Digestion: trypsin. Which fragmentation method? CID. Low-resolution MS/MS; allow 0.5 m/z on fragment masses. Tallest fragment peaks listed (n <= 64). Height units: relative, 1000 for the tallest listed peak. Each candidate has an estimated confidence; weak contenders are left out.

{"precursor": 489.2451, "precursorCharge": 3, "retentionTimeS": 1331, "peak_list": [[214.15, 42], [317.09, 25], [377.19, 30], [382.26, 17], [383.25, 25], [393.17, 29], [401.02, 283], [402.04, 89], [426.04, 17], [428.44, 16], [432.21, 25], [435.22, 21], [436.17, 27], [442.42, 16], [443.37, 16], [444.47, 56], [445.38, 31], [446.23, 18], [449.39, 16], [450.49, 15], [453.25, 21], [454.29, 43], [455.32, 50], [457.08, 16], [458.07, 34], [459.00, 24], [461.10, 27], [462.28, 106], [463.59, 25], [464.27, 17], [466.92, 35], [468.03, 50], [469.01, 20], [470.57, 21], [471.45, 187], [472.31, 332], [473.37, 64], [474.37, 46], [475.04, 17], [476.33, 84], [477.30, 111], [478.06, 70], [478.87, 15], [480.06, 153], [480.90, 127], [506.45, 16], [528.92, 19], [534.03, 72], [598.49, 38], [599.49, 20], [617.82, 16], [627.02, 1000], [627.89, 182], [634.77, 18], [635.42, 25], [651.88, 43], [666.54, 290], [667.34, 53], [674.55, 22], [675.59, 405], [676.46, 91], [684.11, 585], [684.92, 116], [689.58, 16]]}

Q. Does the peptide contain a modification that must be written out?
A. Yes. Modification entry: oxidation on M12.

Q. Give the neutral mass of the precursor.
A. 1464.713 Da, from (m/z − 1.00728) × 3.

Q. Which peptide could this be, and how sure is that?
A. VNGEDTSKEIVM[+15.9949]K 99%

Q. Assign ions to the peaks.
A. b2+ at 214.15; y3+ at 393.17; y8++ at 476.33; y11++ at 627.02; y5+ at 635.42; y12++ at 684.11

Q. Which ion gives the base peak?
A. Identity of m/z 627.02: y11++ - the last 11 residues (GEDTSKEIVMK), charge 2+.